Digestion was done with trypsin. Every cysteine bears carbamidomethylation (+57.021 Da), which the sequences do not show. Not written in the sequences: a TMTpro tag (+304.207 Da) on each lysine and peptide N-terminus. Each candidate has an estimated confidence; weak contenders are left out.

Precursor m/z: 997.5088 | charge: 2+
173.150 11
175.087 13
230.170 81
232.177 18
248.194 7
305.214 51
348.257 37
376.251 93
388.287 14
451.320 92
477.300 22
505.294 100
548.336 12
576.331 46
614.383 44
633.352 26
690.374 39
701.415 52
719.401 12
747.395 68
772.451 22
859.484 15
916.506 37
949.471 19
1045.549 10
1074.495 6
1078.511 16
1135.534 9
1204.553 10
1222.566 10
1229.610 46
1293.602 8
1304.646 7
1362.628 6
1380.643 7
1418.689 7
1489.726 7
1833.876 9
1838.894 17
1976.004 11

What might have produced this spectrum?
AEAGGGW(ox)EGSASYK - fairly confident

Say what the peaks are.
tag ion	305.214
a1	348.257
b1	376.251
y1	451.320
a2	477.300
b2	505.294
a3	548.336
b3	576.331
y2	614.383
b4	633.352
b5	690.374
y3	701.415
a6	719.401
b6	747.395
y4	772.451
y5	859.484
y6	916.506
b7	949.471
y7	1045.549
b8	1078.511
b9	1135.534
b10-18	1204.553
b10	1222.566
y8-18	1229.610
b11	1293.602
y9	1304.646
b12-18	1362.628
b12	1380.643
y11	1418.689
y12	1489.726